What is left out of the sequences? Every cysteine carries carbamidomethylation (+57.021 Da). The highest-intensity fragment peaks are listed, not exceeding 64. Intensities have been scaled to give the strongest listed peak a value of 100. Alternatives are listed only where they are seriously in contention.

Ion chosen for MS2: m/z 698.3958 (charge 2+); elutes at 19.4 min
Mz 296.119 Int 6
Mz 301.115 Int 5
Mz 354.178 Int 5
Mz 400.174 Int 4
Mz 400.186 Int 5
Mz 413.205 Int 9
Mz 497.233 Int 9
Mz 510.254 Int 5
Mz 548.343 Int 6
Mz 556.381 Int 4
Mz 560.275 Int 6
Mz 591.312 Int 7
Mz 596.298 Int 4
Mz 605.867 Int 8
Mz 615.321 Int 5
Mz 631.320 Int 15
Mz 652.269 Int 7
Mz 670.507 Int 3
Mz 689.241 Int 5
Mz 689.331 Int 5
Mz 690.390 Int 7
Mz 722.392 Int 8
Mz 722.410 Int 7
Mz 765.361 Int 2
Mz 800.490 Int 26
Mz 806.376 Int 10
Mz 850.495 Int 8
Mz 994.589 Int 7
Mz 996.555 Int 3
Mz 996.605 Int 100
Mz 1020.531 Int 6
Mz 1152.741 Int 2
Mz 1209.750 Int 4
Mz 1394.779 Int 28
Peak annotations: 301.115 (b4); 400.186 (b5); 413.205 (internal-VPES); 497.233 (b6); 510.254 (internal-PVPES); 548.343 (y10++); 556.381 (y5-H2O); 596.298 (b7); 800.490 (y7); 996.605 (y9)
First choice: GEGGVPVPESVLKK
Match confidence: very likely, 90%
Competing matches: -
Mods: none | Chemical formula: C62H106N16O20 | Theoretical neutral mass: 1394.7769 Da | Mass error: +0.1 ppm | Explained intensity: 51% | Bonds covered: 4 of 13 | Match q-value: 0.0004

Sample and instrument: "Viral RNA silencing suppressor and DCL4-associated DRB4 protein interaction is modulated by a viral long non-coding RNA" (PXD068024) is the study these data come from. The sample under study is from Nicotiana benthamiana. Recorded for this sample: material: leaf; treatment: TurboID-EYFP-p14 (bait); extract: streptavidin enrichment of biotinylated proteins; dose: 200 µM biotin; time: 40 h post-infiltration plus 6 h biotin; method: timsTOF Pro 2, DDA. The peptides come from proteins digested with trypsin.